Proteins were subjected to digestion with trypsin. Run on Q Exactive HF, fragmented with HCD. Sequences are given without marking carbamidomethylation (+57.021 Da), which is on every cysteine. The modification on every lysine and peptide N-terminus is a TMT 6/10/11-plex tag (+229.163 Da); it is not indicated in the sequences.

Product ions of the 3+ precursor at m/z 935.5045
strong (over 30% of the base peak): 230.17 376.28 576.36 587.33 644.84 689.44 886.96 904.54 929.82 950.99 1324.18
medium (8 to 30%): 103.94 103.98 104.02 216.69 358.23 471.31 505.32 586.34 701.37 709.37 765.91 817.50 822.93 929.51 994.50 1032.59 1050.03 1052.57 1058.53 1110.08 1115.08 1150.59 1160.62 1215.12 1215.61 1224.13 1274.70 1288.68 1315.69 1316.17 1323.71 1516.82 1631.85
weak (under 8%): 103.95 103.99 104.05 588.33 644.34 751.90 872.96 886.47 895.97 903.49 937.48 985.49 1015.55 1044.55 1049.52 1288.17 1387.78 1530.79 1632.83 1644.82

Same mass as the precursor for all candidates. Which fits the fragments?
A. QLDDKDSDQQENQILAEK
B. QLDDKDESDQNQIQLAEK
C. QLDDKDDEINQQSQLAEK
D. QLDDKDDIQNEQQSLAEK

QLDDKDDEINQQSQLAEK (C). The b and y ion matches total 17 for A, 21 for B, 32 for C and 24 for D.

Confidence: 0.99
Assigned peaks: 230.17: intact tag, 358.23: b1, 376.28: y1, 471.31: b2, 505.32: y2, 576.36: y3, 586.34: b3, 587.33: b6^2, 644.84: b7^2, 689.44: y4, 701.37: b4, 709.37: b8^2, 765.91: b9^2, 817.50: y5, 822.93: b10^2, 886.96: b11^2, 904.54: y6, 929.82: p-NH3^3, 950.99: b12^2, 985.49: b13-H2O^2, 994.50: b13^2, 1015.55: y7-NH3, 1032.59: y7, 1049.52: b14-H2O^2, 1050.03: b14-NH3^2, 1052.57: y14^2, 1058.53: b14^2, 1110.08: y15^2, 1115.08: b15^2, 1150.59: b16^2, 1215.12: b17^2, 1224.13: y17^2, 1274.70: y9, 1288.68: b7, 1387.78: y10, 1516.82: y11, 1530.79: b9, 1631.85: y12